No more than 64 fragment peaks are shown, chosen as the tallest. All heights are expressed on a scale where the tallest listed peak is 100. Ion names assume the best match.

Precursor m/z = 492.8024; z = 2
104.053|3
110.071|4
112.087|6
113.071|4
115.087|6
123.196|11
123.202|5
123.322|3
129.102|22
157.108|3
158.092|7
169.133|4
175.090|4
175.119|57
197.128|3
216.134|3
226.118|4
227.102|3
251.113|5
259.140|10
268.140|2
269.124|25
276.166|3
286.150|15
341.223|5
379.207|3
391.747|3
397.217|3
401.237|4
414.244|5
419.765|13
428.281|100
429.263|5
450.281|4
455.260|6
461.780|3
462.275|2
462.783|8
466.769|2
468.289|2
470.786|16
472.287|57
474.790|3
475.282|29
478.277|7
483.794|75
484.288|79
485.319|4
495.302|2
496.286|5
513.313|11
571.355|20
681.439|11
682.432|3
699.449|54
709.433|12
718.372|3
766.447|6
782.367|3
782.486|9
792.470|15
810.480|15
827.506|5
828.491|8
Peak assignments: 175.119 [y1 +R], 276.166 [y2 +T], 472.287 [y4 +PV], 571.355 [y5 +V], 699.449 [y6 +K], 428.281 [y7^2 +R], 286.150 [b2 +ER], 414.244 [b3 +K], 513.313 [b4 +V], 709.433 [b6 +PV], 810.480 [b7 +T], 157.108 [y1-18], 158.092 [y1-17], 259.140 [y2-17], 455.260 [y4-17], 681.439 [y6-18], 341.223 [y6-18^2], 419.765 [y7-17^2], 268.140 [b2-18], 269.124 [b2-17], 397.217 [b3-17], 495.302 [b4-18], 496.286 [b4-17], 792.470 [b7-18], 485.319 [a4], 782.486 [a7], 483.794 [precursor-18^2], 484.288 [precursor-17^2], 169.133 [internal-VP-28], 197.128 [internal-VP], 112.087 [immonium R-17]
Best candidate: ERKVPVTR (99%)
Monoisotopic mass: 983.5876 Da; Cleavages seen: 6 of 7; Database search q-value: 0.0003; Protein match: Atypical kinase COQ8A, mitochondrial (COQ8A, Q8NI60); Location: 203-210; Precursor neutral mass: 983.590 Da; Stretches of unproven order: P5-V6

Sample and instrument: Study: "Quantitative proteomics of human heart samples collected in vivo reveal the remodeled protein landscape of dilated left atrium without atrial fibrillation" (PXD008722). The origin of the sample is Homo sapiens. Sample conditions: material: right atrium biopsy; clinical group: mitral valve regurgitation; fraction: 12. Proteins were proteolysed with trypsin. Recorded with HCD fragmentation (instrument: Q Exactive).